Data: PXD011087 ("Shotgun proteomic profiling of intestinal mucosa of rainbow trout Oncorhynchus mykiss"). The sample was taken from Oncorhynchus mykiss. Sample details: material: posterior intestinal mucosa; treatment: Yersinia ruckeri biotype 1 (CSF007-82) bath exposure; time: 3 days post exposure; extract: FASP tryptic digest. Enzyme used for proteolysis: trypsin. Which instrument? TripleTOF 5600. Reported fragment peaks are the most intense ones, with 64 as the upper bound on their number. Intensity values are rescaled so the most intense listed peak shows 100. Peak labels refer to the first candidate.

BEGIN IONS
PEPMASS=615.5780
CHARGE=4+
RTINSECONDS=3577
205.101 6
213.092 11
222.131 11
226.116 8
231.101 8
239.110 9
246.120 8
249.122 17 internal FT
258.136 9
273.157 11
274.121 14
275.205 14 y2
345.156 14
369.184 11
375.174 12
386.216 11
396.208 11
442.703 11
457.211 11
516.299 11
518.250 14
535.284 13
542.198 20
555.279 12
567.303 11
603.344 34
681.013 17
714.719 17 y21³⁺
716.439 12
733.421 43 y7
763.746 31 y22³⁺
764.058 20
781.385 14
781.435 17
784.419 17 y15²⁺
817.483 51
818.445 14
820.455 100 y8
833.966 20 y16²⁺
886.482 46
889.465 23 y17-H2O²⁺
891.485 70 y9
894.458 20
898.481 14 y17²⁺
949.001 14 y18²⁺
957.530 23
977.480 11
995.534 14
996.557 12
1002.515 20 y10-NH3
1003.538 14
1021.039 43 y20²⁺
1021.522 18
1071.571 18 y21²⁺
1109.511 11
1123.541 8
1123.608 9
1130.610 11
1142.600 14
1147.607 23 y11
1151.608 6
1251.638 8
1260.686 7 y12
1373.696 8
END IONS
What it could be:
1) VAFTGSTEVGHLIQQASGSSNLKK, probability 0.99
Modified residues: none
Formula: C106H175N31O36
Calculated mass: 2458.2816 Da
Cleavages seen: 13 of 23
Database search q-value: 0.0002